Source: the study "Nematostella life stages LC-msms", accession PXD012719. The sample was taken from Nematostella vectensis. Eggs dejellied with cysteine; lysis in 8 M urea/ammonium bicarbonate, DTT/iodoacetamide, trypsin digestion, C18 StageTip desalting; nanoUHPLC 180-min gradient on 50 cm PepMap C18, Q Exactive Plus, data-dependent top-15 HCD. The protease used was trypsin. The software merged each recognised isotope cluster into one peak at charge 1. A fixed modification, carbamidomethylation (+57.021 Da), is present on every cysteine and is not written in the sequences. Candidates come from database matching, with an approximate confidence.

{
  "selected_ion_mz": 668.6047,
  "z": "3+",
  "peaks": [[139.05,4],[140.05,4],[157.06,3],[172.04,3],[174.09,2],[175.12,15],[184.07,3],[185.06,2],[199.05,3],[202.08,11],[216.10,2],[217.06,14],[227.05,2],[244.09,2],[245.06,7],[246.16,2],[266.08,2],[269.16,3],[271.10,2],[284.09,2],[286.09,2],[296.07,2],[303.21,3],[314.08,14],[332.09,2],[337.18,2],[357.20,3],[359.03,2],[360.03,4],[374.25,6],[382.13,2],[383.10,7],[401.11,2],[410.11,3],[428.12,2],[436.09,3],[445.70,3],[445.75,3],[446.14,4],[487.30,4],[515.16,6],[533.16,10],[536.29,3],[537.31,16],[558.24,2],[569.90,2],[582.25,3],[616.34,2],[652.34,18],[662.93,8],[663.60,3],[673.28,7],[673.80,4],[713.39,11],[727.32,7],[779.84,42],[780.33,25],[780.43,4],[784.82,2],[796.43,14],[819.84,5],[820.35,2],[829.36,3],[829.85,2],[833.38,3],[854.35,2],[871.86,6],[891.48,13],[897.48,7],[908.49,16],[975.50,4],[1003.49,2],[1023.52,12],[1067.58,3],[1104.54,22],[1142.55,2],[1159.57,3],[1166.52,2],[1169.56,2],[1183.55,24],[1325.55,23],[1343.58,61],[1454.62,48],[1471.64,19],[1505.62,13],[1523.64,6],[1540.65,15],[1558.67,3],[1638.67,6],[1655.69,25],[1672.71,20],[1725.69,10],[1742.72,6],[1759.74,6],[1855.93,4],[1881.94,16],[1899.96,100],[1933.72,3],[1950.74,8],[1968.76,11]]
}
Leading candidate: unknown
Precursor neutral mass: 2002.792 Da